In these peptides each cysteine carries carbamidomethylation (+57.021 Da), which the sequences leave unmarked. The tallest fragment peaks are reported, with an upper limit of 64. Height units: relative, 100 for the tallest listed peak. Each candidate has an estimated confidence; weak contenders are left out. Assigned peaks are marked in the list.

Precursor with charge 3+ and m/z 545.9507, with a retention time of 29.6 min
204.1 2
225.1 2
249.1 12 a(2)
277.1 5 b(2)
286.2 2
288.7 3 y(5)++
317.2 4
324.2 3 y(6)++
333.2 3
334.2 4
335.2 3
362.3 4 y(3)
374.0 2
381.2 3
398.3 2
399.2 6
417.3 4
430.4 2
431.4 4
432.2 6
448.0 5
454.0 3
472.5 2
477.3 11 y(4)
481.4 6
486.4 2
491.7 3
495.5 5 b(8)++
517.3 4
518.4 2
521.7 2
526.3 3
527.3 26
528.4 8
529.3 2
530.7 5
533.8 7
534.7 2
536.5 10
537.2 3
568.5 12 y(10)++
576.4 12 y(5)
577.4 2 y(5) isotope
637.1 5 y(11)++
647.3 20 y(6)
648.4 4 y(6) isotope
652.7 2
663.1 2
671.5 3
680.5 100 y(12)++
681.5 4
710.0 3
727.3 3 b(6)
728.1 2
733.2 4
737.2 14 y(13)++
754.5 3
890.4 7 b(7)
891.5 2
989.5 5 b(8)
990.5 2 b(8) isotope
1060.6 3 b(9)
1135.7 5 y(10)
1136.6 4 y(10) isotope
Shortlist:
1. YLSHPEYVAVDSKK	0.99
PTMs: none; Molecular formula: C75H114N18O23; Intensity explained: 59%; Cleavages seen: 10 of 13; Protein: DEAD-box ATP-dependent RNA helicase CshB (cshB, A0A0H3KGR0); Order taken from the database: P5-E6, S12-K14

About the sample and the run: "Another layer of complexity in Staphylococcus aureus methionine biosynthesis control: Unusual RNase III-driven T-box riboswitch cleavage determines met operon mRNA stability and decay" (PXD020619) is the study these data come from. The sample material stems from Staphylococcus aureus subsp. aureus str. Newman. Recorded for this sample: strain: Newman; material: cells; medium: chemically defined medium without methionine; treatment: methionine addition after methionine deprivation; dose: 10 mM methionine; time: 240 min after methionine addition; method: Orbitrap Elite, label-free. Digestion enzyme: trypsin. Ion dissociation was performed by CID. The fragment scans are low resolution (about ±0.5 m/z).